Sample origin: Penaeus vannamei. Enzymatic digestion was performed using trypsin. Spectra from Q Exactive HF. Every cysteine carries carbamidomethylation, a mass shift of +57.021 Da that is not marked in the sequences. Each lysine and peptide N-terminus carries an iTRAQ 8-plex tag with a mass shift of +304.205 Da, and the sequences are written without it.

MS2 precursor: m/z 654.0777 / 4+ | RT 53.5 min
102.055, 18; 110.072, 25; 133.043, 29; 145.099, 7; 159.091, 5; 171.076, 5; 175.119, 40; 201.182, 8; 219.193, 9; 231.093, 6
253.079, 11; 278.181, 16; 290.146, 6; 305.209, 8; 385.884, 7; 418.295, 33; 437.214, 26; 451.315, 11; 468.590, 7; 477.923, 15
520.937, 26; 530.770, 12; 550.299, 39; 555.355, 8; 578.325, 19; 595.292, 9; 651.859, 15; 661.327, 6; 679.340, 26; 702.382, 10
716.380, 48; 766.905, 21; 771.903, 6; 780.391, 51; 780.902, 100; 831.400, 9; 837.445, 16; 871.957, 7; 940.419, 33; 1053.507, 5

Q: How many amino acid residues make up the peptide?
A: Length: 18 residues.

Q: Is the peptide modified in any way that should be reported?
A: No, nothing to report.

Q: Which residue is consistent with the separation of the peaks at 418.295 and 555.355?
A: With a residue mass of 137.059, histidine (H) matches the gap of 137.060.

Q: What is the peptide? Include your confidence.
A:
- LHVSREEFEELCTELFDR	0.99

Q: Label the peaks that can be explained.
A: 175.119 is y1; 290.146 is y2; 437.214 is y3; 550.299 is y4; 679.340 is y5; 780.391 is y6; 940.419 is y7; 1053.507 is y8; 418.295 is b1; 555.355 is b2; 278.181 is b2^2; 578.325 is b7^2; 385.884 is b7^3; 651.859 is b8^2; 716.380 is b9^2; 477.923 is b9^3; 780.902 is b10^2; 520.937 is b10^3; 837.445 is b11^2; 661.327 is y5-H2O; 771.903 is b10-H2O^2; 102.055 is Imm-E; 110.072 is Imm-H; 133.043 is Imm-C(cam)

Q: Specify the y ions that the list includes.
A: y1, y2, y3, y4, y5, y6, y7 and y8.